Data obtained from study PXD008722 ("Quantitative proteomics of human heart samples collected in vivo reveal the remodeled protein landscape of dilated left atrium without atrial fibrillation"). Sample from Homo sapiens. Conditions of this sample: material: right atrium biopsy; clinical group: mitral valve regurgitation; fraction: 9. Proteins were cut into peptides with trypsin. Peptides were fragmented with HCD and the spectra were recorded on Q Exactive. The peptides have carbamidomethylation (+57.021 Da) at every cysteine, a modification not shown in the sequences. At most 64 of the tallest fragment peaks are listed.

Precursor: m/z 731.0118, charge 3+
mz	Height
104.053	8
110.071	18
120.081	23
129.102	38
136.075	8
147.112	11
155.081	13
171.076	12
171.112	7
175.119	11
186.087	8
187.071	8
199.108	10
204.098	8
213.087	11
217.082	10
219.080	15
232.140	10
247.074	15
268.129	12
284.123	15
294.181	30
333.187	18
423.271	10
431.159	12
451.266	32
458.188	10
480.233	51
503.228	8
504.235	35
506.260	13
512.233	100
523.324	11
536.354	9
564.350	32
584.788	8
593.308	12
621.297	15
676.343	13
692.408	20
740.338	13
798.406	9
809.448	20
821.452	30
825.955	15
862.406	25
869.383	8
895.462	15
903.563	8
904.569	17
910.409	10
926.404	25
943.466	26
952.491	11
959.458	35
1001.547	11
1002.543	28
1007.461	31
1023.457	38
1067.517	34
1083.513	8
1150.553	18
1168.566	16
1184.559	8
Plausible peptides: {"ISIHIQEMDTPGEM[Oxidation]LM[Oxidation]TGR": "firm"}
Formula: C90H151N25O32S3
Theoretical neutral mass: 2190.0119 Da
Precursor error: +0.8 ppm
Intensity explained: 61%
Cleavages seen: 14 of 18
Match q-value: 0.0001
Taxon: Homo sapiens
Stretches of unproven order: I1-H4, L15-M16
Annotated peaks:
- 104.05: immonium M
- 110.07: immonium H
- 155.08: internal PG
- 171.11: internal TP-CO
- 175.12: y1
- 187.07: internal GE
- 199.11: internal TP
- 217.08: internal DT
- 219.08: internal MD-CO
- 232.14: y2
- 247.07: internal MD
- 284.12: internal PGE
- 333.19: y3
- 423.27: a4
- 431.16: internal PGEM[Oxidation]
- 451.27: b4
- 480.23: y9-CH4SO++
- 503.23: y9-H2O++
- 512.23: y9++
- 536.35: a5
- 564.35: b5
- 584.79: b10++
- 593.31: y5
- 676.34: y6-CH4SO
- 692.41: b6
- 740.34: y6
- 821.45: b7
- 862.41: y8-CH4SO
- 869.38: y7
- 926.40: y8
- 952.49: b8
- 959.46: y9-CH4SO
- 1023.46: y9
- 1067.52: b9
- 1150.55: b10-H2O
- 1168.57: b10